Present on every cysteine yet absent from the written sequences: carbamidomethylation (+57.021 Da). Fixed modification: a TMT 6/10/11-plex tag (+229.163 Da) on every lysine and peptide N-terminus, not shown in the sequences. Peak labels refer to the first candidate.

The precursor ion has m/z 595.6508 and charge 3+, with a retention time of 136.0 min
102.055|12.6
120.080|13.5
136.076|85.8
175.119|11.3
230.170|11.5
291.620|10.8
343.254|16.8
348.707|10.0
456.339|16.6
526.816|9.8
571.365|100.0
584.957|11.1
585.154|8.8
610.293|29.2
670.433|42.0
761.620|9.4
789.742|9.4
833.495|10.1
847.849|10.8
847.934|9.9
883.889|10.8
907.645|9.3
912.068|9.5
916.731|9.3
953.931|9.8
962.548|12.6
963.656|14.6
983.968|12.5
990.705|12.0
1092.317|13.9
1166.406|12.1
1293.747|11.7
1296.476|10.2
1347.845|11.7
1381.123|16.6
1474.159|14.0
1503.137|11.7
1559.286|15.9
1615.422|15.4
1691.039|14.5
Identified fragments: 571.365 [b3+], 136.076 [Imm-Y], 670.433 [b4+], 610.293 [y5+], 343.254 [b1+], 456.339 [b2+], 102.055 [Imm-E], 962.548 [b6+], 230.170 [tag ion], 175.119 [y1+], 833.495 [b5+]
Possible identities:
1. IIDVYENVYSGQR, probability 99%
Elemental formula: C77[13C]4H126N19[15N]O25; Calculated mass: 1783.9308 Da; Mass error: -0.1 ppm; Bond coverage: 8 of 12; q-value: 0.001; From protein: non-specific serine/threonine protein kinase (MGAL_10B001081, A0A8B6HD03); Position in protein: 79-91

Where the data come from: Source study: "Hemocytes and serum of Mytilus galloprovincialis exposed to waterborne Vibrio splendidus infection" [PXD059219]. The sample derives from Mytilus galloprovincialis. Conditions of this sample: run type: fraction series; material: hemocytes; tmt mix: 5 control and 5 Vibrio splendidus infected pools; fraction: high pH fraction 4. Proteins were digested with trypsin. Note that the instrument was LTQ Orbitrap Elite.